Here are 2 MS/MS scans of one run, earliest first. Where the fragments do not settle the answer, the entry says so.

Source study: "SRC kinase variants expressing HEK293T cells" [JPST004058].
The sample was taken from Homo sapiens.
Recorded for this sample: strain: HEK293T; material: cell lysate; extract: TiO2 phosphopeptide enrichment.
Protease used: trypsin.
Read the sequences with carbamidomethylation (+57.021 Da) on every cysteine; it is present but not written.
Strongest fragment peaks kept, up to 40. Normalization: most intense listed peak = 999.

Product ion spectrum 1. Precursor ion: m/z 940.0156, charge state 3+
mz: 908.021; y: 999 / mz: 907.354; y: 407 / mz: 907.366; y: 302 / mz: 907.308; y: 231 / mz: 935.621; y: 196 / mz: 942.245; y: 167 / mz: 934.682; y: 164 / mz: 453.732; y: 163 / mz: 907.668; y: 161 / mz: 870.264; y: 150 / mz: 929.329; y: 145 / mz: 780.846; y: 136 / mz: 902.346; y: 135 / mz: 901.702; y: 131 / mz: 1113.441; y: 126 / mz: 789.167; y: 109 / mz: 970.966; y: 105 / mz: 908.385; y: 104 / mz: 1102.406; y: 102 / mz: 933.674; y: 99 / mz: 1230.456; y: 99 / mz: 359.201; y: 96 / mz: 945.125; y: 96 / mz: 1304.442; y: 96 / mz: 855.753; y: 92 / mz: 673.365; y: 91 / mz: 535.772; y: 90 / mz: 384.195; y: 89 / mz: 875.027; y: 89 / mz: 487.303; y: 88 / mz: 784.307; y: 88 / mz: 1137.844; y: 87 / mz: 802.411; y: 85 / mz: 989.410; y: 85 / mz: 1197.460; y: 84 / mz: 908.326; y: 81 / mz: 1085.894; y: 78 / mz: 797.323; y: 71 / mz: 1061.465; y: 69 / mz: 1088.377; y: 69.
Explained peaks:
907.354 precursor-H3PO4³⁺
1102.406 y18-H3PO4²⁺
359.201 y3
673.365 y6
384.195 b4-H2O
487.303 y4
1137.844 b18²⁺
802.411 y7
First choice: GRSTDEY[+79.9663]S[+79.9663]EADEEEEEEEGKPSR
Probability correct: 0.45
Next best: GRS[+79.9663]TDEY[+79.9663]SEADEEEEEEEGKPSR [0.20]; GRST[+79.9663]DEY[+79.9663]SEADEEEEEEEGKPSR [0.10]; GRS[+79.9663]TDEYS[+79.9663]EADEEEEEEEGKPSR [0.05]
Protein: Remodeling and spacing factor 1 (RSF1, Q96T23)
Protein positions: 1275-1297
Neutral mass: 2817.025 Da

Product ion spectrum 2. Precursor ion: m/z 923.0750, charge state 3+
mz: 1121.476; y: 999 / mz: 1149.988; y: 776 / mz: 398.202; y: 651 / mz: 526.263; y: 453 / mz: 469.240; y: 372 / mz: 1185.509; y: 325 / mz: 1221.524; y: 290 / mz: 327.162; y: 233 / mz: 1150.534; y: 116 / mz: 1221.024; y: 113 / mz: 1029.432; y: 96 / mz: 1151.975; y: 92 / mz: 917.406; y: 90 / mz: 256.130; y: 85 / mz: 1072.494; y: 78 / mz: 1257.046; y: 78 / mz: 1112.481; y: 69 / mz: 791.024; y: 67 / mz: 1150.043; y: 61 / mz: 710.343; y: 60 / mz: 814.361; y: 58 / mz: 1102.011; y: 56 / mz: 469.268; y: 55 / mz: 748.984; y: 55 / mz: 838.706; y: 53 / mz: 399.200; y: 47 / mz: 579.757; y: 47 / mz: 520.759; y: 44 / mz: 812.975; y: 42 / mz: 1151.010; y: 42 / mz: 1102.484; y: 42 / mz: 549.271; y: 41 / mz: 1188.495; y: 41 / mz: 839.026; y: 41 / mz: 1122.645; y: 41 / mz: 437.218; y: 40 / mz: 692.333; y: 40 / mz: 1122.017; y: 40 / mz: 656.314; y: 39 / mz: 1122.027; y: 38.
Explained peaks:
1121.476 y22²⁺
1149.988 y23²⁺
398.202 b5
526.263 b7
469.240 b6
1185.509 y24²⁺
1221.524 y25²⁺ 13C
327.162 b4
1221.024 y25²⁺
1029.432 y20²⁺
917.406 precursor-NH3³⁺
256.130 b3
1072.494 y22-H3PO4²⁺
1112.481 y22-H2O²⁺
710.343 b9
399.200 y7-NH3²⁺
520.759 y9²⁺
549.271 y10²⁺
692.333 b9-H2O
First choice: [+42.0106]-AAAAAAGPSPGSGPGDS[+79.9663]PEGPEGEAPERR
Probability correct: 0.90
Elemental formula: C110H172N35O47P
Protein: Vacuolar protein sorting-associated protein 51 homolog (VPS51, Q9UID3)
Protein positions: 2-30
Neutral mass: 2766.203 Da